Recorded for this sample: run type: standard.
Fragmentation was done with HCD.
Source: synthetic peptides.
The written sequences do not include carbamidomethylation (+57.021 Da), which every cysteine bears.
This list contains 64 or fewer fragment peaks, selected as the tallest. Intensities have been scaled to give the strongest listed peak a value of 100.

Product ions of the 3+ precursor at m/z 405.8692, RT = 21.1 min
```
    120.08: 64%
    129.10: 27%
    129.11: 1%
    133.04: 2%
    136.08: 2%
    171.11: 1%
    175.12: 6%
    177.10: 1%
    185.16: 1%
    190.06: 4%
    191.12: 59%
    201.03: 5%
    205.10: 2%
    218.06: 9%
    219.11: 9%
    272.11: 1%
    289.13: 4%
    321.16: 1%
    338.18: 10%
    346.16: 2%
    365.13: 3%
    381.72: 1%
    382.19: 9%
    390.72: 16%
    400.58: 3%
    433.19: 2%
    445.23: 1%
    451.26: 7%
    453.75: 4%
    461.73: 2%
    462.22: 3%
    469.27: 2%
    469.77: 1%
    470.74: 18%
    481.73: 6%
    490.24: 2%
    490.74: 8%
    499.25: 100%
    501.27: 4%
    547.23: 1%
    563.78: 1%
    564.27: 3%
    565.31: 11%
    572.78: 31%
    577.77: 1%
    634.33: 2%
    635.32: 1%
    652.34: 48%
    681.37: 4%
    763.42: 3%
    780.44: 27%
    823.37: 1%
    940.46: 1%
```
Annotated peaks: y1 at 175.12; y2 at 338.18; y3 at 451.26; y4 at 565.31; y5 at 652.34; y6 at 780.44; y6^2 at 390.72; y7 at 940.46; y7^2 at 470.74; y8^2 at 499.25; y9^2 at 572.78; y9^3 at 382.19; b2 at 219.11; y2-17 at 321.16; y5-18 at 634.33; y5-17 at 635.32; y6-17 at 763.42; y6-18^2 at 381.72; y7-18^2 at 461.73; y7-17^2 at 462.22; y8-18^2 at 490.24; y8-17^2 at 490.74; y9-18^2 at 563.78; b5-17 at 547.23; a2 at 191.12; internal-FG-28 at 177.10; internal-GC-28 at 190.06; internal-FG at 205.10; internal-GC at 218.06; internal-CK at 289.13; internal-GCK at 346.16; internal-FGC at 365.13; internal-GCKS at 433.19; F immonium at 120.08; R immonium at 129.11; C(cam) immonium at 133.04; Y immonium at 136.08
Possible sequences:
  AFGCKSNLYR	99%
Modifications: only the fixed ones
Calculated mass: 1214.5866 Da
Error: -0.7 ppm
Matched intensity: 88%
Observed mass: 1214.586 Da